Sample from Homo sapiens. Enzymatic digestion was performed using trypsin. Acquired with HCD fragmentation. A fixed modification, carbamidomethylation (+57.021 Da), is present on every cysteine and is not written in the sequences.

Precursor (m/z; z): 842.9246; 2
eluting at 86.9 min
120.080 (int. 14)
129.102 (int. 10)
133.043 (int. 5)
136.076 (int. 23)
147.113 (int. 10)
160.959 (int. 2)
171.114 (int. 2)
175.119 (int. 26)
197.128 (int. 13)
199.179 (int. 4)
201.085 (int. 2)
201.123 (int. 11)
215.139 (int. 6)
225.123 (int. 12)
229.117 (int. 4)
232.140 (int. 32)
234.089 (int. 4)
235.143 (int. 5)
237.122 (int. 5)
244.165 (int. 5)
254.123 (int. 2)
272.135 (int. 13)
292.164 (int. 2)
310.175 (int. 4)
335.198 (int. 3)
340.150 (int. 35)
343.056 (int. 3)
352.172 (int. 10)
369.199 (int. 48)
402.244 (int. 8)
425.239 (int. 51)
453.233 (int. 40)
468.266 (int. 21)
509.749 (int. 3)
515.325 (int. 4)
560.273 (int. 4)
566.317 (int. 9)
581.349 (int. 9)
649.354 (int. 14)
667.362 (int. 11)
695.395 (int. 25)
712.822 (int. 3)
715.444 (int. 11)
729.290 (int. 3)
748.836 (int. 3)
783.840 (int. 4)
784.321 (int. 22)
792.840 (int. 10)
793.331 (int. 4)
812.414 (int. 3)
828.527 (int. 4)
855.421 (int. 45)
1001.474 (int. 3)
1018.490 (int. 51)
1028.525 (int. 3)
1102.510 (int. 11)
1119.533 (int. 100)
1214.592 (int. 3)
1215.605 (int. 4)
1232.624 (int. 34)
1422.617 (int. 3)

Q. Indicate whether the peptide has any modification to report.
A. Yes, the following: cyclisation to pyroglutamate on the N-terminus.

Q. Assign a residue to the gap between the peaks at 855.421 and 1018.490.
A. Observed difference: 163.069. Matching residue: tyrosine (Y). Residue mass: 163.063.

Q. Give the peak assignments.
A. {"175.12": "y1 +R", "232.14": "y2 +G", "369.20": "y3 +H", "468.27": "y4 +V", "581.35": "y5 +L", "695.40": "y6 +N", "855.42": "y7 +C", "1018.49": "y8 +Y", "509.75": "y8(2+)", "1119.53": "y9 +T", "560.27": "y9(2+)", "1232.62": "y10 +L", "225.12": "b2 +[Gln->pyro-Glu]-QI", "340.15": "b3 +D", "453.23": "b4 +L", "566.32": "b5 +L", "667.36": "b6 +T", "352.17": "y3-NH3", "1001.47": "y8-NH3", "1102.51": "y9-NH3", "1214.59": "y10-H2O", "1215.61": "y10-NH3", "649.35": "b6-H2O", "812.41": "b7-H2O", "197.13": "a2", "425.24": "a4", "201.12": "int ID-CO", "215.14": "int LT", "229.12": "int ID", "133.04": "immonium C(cam)", "136.08": "immonium Y"}

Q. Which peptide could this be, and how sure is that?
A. [Gln->pyro-Glu]-QIDLLTYCNLVHGR - 99%

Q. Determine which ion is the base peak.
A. That peak, m/z 1119.533, is y9: the last 9 residues (TYCNLVHGR), charge 1+.

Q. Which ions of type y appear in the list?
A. y1, y2, y3, y4, y5, y6, y7, y8, y9 and y10.

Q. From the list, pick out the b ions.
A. b2, b3, b4, b5 and b6.

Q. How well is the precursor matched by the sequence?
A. We calculate m/z 842.9274, so the error is -3.3 ppm.